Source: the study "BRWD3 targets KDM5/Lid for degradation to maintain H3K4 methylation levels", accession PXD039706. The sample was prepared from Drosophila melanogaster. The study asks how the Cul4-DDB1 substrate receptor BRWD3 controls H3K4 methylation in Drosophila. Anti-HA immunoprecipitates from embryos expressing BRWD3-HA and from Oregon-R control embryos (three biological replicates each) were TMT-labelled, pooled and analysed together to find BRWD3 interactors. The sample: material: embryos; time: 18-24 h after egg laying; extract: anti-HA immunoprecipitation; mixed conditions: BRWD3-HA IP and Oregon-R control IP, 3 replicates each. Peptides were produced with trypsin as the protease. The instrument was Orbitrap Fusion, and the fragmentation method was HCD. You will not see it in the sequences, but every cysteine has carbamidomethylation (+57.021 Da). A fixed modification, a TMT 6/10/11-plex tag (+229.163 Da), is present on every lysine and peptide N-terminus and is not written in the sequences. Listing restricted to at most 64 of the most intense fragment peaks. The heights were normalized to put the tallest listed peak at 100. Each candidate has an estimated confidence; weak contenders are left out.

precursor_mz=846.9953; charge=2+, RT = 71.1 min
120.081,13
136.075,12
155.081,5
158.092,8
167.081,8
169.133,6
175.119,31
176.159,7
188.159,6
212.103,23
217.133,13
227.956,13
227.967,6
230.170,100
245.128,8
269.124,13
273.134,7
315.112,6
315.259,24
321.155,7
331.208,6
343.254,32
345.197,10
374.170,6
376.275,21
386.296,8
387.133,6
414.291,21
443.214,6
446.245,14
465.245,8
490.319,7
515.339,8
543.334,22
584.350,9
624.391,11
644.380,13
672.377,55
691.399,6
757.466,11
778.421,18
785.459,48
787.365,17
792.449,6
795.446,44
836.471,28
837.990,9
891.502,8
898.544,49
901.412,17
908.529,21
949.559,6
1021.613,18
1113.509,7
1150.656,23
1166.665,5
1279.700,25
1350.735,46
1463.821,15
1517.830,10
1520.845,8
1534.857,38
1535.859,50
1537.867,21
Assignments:
y1 +R 175.119
y3 +GV 331.208
y6 +GPV 584.350
y8 +PN 795.446
y9 +L 908.529
y10 +I 1021.613
y11 +E 1150.656
y12 +E 1279.700
y13 +A 1350.735
b1 +L 343.254
b2 +A 414.291
b3 +E 543.334
b4 +E 672.377
b5 +I 785.459
b6 +L 898.544
b9 +PNG 1166.665
y1-NH3 158.092
y8-NH3 778.421
y9-NH3 891.502
a1 315.259
a2 386.296
a3 515.339
a4 644.380
a5 757.466
parent-H2O++ 837.990
internal GP 155.081
internal PN 212.103
internal PNG 269.124
internal AEEI 443.214
internal PNGPV 465.245
whole tag 230.170
Likeliest peptide: LAEEILPNGPVGVR (high, 99%)
Mods: only the fixed ones; Formula: C73[13C]4H130N19[15N]O22; Monoisotopic mass: 1691.9773 Da; Mass error: -0.7 ppm; Explained intensity: 63%; Bond coverage: 10 of 13; Protein: SD19268p (Dmel\CG8778, A1Z934); Protein positions: 234-247; Organism: Drosophila melanogaster; Observed mass: 1691.976 Da